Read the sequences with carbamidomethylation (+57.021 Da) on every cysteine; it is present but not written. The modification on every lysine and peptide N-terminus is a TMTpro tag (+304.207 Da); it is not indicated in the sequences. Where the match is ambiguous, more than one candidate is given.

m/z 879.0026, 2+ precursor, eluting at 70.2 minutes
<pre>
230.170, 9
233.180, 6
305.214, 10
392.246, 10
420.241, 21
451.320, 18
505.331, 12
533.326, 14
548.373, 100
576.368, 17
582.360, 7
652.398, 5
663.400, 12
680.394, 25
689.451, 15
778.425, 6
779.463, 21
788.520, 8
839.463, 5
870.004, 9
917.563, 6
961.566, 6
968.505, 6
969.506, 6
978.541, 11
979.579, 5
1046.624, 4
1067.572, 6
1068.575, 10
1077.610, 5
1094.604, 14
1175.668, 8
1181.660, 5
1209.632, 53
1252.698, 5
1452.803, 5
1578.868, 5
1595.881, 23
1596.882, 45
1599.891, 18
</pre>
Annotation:
ion	m/z
y_1	451.320
y_2	548.373
y_3	663.400
y_4	778.425
y_6	978.541
y_7	1077.610
b_1	420.241
b_2	533.326
b_3	680.394
b_4	779.463
b_6	979.579
b_7	1094.604
b_8	1209.632
b_6-H2O	961.566
a_1	392.246
a_2	505.331
a_3	652.398
precursor-H2O++	870.004
cleaved tag	305.214
Suggested sequence: DLFVTVDDPK [high, 99%]
Mass error: +0.1 ppm; Protein's organism: Mus musculus; Observed mass: 1755.991 Da; Order not shown by the fragments: T5-V6

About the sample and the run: Biological source: Mus musculus. The sample: extract: streptavidin-enriched biotinylated proteins; fraction: fraction 5. Protein digestion was performed with trypsin. The technique used to fragment the peptides was HCD.